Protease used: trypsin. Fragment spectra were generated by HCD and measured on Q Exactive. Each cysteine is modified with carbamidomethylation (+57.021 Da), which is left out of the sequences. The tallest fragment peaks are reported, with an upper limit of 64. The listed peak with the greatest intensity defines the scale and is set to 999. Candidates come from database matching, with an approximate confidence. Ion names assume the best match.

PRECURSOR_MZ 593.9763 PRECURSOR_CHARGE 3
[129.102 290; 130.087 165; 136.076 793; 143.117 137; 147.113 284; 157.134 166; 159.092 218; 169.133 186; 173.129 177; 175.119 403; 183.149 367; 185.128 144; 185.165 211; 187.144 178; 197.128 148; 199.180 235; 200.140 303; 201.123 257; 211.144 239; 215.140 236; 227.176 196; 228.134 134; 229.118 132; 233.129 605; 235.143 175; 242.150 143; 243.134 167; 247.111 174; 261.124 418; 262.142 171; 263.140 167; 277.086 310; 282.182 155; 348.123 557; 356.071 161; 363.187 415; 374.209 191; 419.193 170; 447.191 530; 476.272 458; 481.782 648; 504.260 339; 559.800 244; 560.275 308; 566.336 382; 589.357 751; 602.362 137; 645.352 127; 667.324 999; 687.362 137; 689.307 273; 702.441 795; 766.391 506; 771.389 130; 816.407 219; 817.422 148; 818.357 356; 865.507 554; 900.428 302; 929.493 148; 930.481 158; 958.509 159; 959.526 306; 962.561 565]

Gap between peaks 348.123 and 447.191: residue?
For a gap of 99.068, the match is valine (V), with residue mass 99.068.

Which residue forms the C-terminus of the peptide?
Lysine (K)

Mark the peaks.
129.102 (y1-H2O), 130.087 (y1-NH3), 136.076 (immonium Y), 147.113 (y1), 187.144 (int LT-CO), 197.128 (int LT-H2O), 199.180 (int IL-CO), 215.140 (int LT), 227.176 (int IL), 233.129 (int PY-CO), 243.134 (int LE), 261.124 (int PY), 262.142 (y2), 277.086 (b2), 348.123 (b3), 363.187 (y3), 374.209 (int PYI), 419.193 (a4), 447.191 (b4), 476.272 (y4), 481.782 (y8++), 560.275 (b5), 589.357 (y5), 702.441 (y6), 818.357 (b7), 865.507 (y7), 962.561 (y8)

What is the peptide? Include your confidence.
M(+15.99)EAVLEEPYILLTDK 99%

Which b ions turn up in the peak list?
b2, b3, b4, b5 and b7.